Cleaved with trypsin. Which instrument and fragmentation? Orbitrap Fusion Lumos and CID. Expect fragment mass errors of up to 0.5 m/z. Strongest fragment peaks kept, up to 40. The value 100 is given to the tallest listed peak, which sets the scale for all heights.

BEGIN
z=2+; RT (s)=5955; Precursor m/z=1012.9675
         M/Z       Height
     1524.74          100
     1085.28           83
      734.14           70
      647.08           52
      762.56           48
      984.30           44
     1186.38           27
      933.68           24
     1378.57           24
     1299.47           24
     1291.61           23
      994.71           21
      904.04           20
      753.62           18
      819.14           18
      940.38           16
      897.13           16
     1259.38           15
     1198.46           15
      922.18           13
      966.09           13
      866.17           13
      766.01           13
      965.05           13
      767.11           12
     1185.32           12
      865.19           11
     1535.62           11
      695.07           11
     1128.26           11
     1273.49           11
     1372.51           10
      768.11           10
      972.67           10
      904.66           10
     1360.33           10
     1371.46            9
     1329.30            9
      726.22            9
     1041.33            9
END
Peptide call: EEELPQTLTSYSPC[+125.0477]FR, 0.99
Error: +0.4 ppm; Explained intensity: 62%; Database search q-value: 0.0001; Measured neutral mass: 2023.920 Da; Stretches of unproven order: E1-L4, P5-Q6, P13-R16
What each peak is:
  647.08 y4
  734.14 y5
  897.13 y6
  984.30 y7
  1085.28 y8
  1198.46 y9
  1299.47 y10
  1524.74 y12
  762.56 y12(2+)
  726.22 b6
  940.38 b8
  1041.33 b9
  1128.26 b10
  1291.61 b11
  1378.57 b12
  1273.49 b11-18